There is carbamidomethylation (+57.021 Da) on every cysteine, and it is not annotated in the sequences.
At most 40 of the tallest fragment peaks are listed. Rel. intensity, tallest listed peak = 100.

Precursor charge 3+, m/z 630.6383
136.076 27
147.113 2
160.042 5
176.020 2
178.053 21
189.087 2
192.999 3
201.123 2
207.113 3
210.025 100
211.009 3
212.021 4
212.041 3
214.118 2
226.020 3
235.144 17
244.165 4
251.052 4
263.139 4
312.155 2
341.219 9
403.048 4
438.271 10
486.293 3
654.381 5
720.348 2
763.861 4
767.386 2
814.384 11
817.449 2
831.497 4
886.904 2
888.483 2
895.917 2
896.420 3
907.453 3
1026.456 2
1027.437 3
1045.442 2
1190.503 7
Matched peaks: 147.113 (y1 +K), 244.165 (y2 +P), 341.219 (y3 +P), 438.271 (y4 +P), 720.348 (y12 2+), 763.861 (y13 2+ +S), 814.384 (y14 2+ +T), 895.917 (y15 2+ +Y), 263.139 (b2 +VY), 886.904 (y15-H2O 2+), 235.144 (a2), 136.076 (imm Y), 896.420 (y15 2+ M+1)
Match: VYTSSTSYRDEYPPPK
Probability correct: 0.99
Other candidates: none
Calculated mass: 1888.8843 Da; Error: +4.6 ppm; Explained intensity: 33%; Bond coverage: 8 of 15; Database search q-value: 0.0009; Observed mass: 1888.893 Da; Residues the ladder does not order: S5-Y12

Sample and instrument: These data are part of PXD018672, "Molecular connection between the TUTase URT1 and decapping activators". Material from Arabidopsis thaliana was analysed. Protease used: trypsin.